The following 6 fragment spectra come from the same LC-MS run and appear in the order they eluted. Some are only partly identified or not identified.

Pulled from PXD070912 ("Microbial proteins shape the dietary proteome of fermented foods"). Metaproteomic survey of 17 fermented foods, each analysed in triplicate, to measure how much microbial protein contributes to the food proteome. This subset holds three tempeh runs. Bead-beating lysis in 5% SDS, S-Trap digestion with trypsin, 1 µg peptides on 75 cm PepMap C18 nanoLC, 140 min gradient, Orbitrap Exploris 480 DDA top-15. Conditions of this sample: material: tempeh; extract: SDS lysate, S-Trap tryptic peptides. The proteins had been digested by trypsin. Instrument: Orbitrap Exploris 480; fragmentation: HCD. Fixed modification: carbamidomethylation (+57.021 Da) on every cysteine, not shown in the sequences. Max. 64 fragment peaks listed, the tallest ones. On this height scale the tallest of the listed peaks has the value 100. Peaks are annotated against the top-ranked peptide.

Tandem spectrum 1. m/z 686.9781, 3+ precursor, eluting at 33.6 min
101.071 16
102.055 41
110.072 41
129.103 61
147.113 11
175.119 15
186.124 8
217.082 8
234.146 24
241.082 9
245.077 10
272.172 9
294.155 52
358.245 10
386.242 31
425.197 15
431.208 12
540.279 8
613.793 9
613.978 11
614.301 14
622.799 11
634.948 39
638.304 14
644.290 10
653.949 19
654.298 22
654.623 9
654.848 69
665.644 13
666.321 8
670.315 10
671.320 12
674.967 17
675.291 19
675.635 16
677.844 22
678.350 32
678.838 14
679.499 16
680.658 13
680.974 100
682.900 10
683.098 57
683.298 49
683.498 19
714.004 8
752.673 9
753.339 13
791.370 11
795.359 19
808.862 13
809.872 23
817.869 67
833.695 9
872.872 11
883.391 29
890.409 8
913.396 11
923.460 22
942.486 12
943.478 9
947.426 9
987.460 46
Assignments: 101.071 [Q immonium], 102.055 [E immonium], 110.072 [H immonium], 129.103 [a2], 147.113 [y1], 234.146 [y2], 294.155 [b3], 425.197 [b4], 634.948 [y16³⁺], 680.974 [precursor-H2O³⁺], 753.339 [y6], 808.862 [y14-H2O²⁺], 817.869 [y14²⁺], 883.391 [y15²⁺], 890.409 [y7], 913.396 [b16²⁺], 947.426 [y8]
Candidate: VGHMP[+15.9949]STKEEGHDFQESK, medium; VGHM[+15.9949]PSTKEEGHDFQESK, very low
Measured neutral mass: 2057.912 Da

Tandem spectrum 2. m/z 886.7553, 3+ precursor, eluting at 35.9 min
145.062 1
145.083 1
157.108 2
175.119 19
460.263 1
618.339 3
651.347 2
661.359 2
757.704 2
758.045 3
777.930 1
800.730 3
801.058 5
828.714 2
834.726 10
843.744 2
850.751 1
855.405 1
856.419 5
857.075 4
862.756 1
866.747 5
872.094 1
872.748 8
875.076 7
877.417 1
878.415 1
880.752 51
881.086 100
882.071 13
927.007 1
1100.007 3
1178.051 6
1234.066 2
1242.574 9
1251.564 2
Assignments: 157.108 [y1-H2O], 175.119 [y1], 460.263 [y3], 651.347 [y10²⁺], 777.930 [y12²⁺], 800.730 [y19³⁺], 801.058 [y19³⁺ isotope], 843.744 [y20³⁺], 880.752 [precursor-H2O³⁺], 881.086 [precursor-NH3³⁺], 927.007 [y15²⁺], 1100.007 [b18²⁺], 1178.051 [b19²⁺], 1234.066 [b20-NH3²⁺], 1242.574 [b20²⁺]
Candidate: EEECEEGQIPRPRPQHPERER, medium
Measured neutral mass: 2657.244 Da

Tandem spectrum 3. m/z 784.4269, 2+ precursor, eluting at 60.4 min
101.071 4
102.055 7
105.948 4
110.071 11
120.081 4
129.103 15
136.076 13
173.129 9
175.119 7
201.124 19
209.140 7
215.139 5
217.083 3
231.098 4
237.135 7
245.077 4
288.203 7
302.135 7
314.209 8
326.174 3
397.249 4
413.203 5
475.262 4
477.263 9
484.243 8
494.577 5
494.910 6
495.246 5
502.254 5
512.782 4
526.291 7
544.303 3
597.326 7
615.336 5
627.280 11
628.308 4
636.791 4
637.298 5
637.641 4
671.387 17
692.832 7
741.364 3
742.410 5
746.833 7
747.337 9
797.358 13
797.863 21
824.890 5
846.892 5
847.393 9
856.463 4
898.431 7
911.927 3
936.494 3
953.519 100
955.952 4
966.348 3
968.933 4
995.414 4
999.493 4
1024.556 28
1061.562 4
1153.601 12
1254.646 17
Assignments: 101.071 [Q immonium], 102.055 [E immonium], 173.129 [a2], 175.119 [y1], 201.124 [b2], 215.139 [internal IT], 231.098 [internal TE], 302.135 [internal TEA], 314.209 [b3], 397.249 [b4-H2O], 475.262 [y4], 477.263 [y9²⁺], 512.782 [y10²⁺], 526.291 [b5-H2O], 544.303 [b5], 597.326 [b6-H2O], 615.336 [b6], 671.387 [y6], 856.463 [y8], 936.494 [y9-NH3], 953.519 [y9], 1024.556 [y10], 1153.601 [y11], 1254.646 [y12]
Candidate: SLITEAPNAPVTAQR, high
Modified residues: none; Share of listed intensity explained: 53%; Measured neutral mass: 1566.839 Da; Peptide ends: one end was not made by the enzyme

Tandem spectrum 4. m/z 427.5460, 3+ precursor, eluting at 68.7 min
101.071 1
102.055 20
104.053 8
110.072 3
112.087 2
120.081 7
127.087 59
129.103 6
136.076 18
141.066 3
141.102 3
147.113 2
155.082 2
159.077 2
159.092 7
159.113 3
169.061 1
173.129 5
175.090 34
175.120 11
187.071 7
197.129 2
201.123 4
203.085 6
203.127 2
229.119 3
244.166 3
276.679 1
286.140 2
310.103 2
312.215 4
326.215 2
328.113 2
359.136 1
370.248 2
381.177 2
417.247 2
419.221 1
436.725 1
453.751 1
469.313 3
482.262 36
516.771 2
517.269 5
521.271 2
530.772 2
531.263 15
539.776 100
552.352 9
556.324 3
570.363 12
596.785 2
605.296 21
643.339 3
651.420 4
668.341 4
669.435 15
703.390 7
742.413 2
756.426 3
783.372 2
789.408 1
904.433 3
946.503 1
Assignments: 102.055 [E immonium], 104.053 [M immonium], 112.087 [R-NH3 immonium], 120.081 [F immonium], 159.092 [W immonium], 175.090 [a2], 175.120 [y1], 203.085 [b2], 359.136 [internal DGW], 417.247 [y3], 453.751 [y6²⁺], 482.262 [y7²⁺], 530.772 [y8-H2O²⁺], 531.263 [y8-NH3²⁺], 539.776 [y8²⁺], 556.324 [y4-NH3], 596.785 [y9-NH3²⁺], 605.296 [y9²⁺], 703.390 [y5-NH3]
Candidate: AMDGWFRLER, high
Modified residues: none; Share of listed intensity explained: 57%; Measured neutral mass: 1279.616 Da; Peptide ends: one end was not made by the enzyme

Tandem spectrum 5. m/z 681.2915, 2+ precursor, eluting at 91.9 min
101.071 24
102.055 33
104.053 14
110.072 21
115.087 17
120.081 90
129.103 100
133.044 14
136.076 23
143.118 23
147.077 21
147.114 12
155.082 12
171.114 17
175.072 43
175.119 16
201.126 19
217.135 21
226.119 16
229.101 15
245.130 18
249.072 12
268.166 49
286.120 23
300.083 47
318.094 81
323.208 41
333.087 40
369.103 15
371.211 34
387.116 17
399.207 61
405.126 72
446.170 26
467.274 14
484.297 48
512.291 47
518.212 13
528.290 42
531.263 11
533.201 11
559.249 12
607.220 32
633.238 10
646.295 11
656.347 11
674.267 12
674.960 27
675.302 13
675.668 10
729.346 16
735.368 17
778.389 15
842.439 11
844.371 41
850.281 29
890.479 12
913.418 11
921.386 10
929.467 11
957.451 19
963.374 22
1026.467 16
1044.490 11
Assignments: 104.053 [M immonium], 133.044 [C(cam) immonium], 143.118 [a2], 171.114 [b2], 249.072 [y2], 268.166 [b3], 286.120 [internal GPM], 300.083 [y3-H2O], 318.094 [y3], 333.087 [internal GCD], 371.211 [a4], 387.116 [y4-H2O], 399.207 [b4], 405.126 [y4], 446.170 [internal IGCD], 484.297 [a5], 512.291 [b5], 518.212 [y5], 633.238 [y6], 674.267 [internal PMIGCD], 729.346 [b7], 844.371 [b8], 957.451 [b9], 963.374 [y9], 1026.467 [b10-H2O], 1044.490 [b10]
Candidate: LGPMIGCDLSS[-18.0106]DD, fairly high
Modified residues: dehydration on S11; Share of listed intensity explained: 48%; Measured neutral mass: 1360.568 Da

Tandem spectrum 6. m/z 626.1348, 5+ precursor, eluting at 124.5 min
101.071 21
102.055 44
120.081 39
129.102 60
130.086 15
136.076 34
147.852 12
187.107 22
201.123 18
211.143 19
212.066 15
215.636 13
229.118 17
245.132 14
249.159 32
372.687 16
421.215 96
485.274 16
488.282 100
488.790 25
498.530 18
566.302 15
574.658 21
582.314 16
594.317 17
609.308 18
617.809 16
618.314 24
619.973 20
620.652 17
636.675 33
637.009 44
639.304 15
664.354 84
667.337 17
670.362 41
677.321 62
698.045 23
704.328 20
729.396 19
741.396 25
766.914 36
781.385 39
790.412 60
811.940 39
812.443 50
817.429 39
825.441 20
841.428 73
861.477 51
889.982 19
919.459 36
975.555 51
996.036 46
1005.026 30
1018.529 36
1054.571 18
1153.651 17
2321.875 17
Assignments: 102.055 [E immonium], 129.102 [y1-H2O], 130.086 [y1-NH3], 574.658 [b17³⁺], 636.675 [b19³⁺], 637.009 [b19³⁺ isotope], 670.362 [b20³⁺], 677.321 [y6], 729.396 [y21³⁺], 790.412 [y7], 811.940 [b16²⁺], 812.443 [b16²⁺ isotope], 861.477 [b17²⁺], 889.982 [b18²⁺], 919.459 [y8], 996.036 [b20-H2O²⁺], 1005.026 [b20²⁺], 1018.529 [y9], 1054.571 [b21²⁺], 1153.651 [b11]
Candidate: KPLDKATEGGREVLGAVGETVVEIGENMVK via the M+1 peak, fairly high
Modified residues: none; Share of listed intensity explained: 40%; Measured neutral mass: 3125.638 Da (M+1 peak)